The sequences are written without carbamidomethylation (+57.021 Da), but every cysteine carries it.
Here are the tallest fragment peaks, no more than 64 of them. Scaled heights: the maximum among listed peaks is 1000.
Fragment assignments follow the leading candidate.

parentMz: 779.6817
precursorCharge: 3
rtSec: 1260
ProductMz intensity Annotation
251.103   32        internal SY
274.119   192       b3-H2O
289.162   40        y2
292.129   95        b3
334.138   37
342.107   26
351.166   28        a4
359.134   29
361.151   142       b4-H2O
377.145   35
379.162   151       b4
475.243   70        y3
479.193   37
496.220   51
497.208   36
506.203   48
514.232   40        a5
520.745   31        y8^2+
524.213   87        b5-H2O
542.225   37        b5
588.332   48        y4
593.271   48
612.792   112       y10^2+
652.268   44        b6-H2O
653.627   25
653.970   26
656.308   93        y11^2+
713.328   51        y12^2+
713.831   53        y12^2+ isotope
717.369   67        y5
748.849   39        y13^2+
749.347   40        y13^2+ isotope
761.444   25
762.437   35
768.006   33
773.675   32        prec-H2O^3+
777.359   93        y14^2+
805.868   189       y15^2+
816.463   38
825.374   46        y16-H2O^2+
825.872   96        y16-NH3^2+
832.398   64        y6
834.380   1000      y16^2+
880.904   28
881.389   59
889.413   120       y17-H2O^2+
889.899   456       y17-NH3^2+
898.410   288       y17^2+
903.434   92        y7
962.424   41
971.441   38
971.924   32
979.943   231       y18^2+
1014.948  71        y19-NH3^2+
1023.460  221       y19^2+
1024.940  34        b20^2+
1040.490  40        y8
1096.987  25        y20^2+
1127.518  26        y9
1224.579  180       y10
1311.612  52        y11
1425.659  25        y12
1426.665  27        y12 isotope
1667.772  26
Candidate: GSFSYQGGGANSPSHADEIWNR (99%)
Modified residues: none | Precursor mass error: +1.1 ppm | Share of listed intensity explained: 87% | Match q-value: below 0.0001 | Source protein: LysM domain protein (MXAN_0563, Q1DEU1)

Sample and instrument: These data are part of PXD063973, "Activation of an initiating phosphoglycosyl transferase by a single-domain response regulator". The sample was prepared from Myxococcus xanthus DK 1622. Sample details: strain: DK1622 background; material: cells. Protein cleavage by trypsin. Tandem mass spectra were obtained on Orbitrap Exploris 480 by means of HCD fragmentation.